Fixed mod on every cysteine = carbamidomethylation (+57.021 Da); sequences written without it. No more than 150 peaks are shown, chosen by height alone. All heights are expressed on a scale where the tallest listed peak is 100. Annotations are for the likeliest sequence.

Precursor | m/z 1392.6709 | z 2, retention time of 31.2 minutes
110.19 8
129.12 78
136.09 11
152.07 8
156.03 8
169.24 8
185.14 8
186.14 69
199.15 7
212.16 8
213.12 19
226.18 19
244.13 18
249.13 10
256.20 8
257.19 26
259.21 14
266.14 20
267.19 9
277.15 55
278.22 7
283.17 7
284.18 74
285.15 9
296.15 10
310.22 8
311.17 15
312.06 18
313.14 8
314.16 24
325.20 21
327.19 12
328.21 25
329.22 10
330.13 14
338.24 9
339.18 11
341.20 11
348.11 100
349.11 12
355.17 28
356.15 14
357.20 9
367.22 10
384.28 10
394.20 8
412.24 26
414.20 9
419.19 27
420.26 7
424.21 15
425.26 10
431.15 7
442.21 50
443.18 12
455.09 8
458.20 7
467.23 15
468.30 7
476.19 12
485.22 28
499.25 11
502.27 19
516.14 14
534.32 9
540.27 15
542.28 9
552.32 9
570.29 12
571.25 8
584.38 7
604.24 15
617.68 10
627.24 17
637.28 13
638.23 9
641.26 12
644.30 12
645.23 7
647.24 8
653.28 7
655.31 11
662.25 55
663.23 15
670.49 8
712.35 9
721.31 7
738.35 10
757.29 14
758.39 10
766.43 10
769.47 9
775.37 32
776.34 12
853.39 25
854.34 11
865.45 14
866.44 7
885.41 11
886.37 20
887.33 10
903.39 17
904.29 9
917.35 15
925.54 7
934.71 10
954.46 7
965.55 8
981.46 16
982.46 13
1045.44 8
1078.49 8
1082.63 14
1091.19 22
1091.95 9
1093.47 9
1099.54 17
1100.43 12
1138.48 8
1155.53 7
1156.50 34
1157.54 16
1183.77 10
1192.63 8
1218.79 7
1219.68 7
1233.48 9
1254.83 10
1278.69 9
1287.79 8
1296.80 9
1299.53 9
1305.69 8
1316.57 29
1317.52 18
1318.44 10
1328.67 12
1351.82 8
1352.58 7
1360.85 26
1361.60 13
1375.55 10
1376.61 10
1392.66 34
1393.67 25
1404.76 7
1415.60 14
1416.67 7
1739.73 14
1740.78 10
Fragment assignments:
284.18,y2+ +HK
502.27,y3+ +W[Dioxidation]
662.25,y4+ +C
775.37,y5+ +I
903.39,y6+ +Q
1099.54,y8+ +PV
1156.50,y9+ +G
1316.57,y10+ +C
1415.60,y11+ +V
1739.73,y14+ +PNL
934.71,y15++ +K
1091.19,y18++ +PTD
1183.77,y20++ +GK
1254.83,y22++ +AA
277.15,b2+ +M[Oxidation]E
348.11,b3+ +A
419.19,b4+ +A
476.19,b5+ +G
604.24,b6+ +K
917.35,b9+ +PTD
1045.44,b10+ +K
129.12,y1-H2O+
266.14,y2-H2O+
485.22,y3-NH3+
644.30,y4-H2O+
885.41,y6-H2O+
886.37,y6-NH3+
1138.48,y9-H2O+
1299.53,y10-NH3+
330.13,b3-H2O+
458.20,b5-H2O+
249.13,a2+
110.19,immonium H
420.26,b4+ 13C
663.23,y4+ 13C
776.34,y5+ 13C
887.33,y6-NH3+ 13C
904.29,y6+ 13C
1100.43,y8+ 13C
1157.54,y9+ 13C
1317.52,y10+ 13C
1416.67,y11+ 13C
1740.78,y14+ 13C
Likeliest peptide: M[Oxidation]EAAGKPTDKPNLVCGPVQICW[Dioxidation]HK
Assignment confidence: highly likely, 90%
Formula: C119H190N34O37S3
Calculated mass: 2783.3193 Da
Error: +2.8 ppm
Observed mass: 2783.327 Da
Order not fixed by the main ion series: M1-E2, P7-D9, P11-L13, P17-V18, H23-K24

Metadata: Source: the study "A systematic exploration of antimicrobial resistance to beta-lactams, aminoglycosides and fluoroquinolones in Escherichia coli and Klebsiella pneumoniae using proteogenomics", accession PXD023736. In terms of species, the sample is from Escherichia coli. Clinical Escherichia coli and Klebsiella pneumoniae isolates were profiled by whole genome sequencing, broth microdilution susceptibility testing and shotgun proteomics to see which antimicrobial resistance proteins can be detected by LC-MS/MS and explain resistance to beta-lactams, aminoglycosides and fluoroquinolones. Protein abundances, including porins, were compared between resistant and susceptible isolates. Experimental condition: material: cell pellet; medium: Mueller-Hinton II broth; time: overnight culture. Proteins were proteolysed with trypsin. MS2 spectra: HCD, acquired on Orbitrap Fusion Lumos. Fragment tolerance: 0.5 m/z.